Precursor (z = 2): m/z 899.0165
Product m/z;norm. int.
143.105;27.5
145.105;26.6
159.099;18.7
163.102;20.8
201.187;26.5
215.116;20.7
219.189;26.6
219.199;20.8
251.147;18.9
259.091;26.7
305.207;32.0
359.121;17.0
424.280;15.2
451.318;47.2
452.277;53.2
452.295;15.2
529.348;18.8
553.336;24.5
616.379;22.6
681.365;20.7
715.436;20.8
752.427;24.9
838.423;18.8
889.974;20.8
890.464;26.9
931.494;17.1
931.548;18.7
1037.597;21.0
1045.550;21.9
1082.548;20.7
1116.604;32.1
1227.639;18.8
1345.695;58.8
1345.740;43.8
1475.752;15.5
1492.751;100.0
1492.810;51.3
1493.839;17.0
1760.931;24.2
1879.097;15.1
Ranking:
* [+304.2054]-FTQANSEVSALLGR [99%]
Monoisotopic mass: 1795.9735 Da
Mass error: +25.0 ppm
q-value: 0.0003
Stretches of unproven order: N5-E7, A10-R14
Peaks accounted for:
mz,ion
529.348,y5
616.379,y6
715.436,y7
1045.550,y10
1116.604,y11
1345.695,y13
452.277,b1
553.336,b2
752.427,b4
1082.548,b7
215.116,y2-NH3
1227.639,y12-NH3
424.280,a1
889.974,prec-H2O^2
890.464,prec-NH3^2

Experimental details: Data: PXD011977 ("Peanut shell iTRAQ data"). The sample was sourced from Arachis hypogaea. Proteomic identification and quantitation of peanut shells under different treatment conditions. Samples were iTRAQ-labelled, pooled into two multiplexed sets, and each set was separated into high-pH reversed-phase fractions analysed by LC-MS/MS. Sample details: run type: fraction series; material: shell; extract: high-pH reversed-phase peptide fraction; itraq channels: mixed treatment conditions. The digesting enzyme was trypsin. Analysis was carried out on TripleTOF 5600.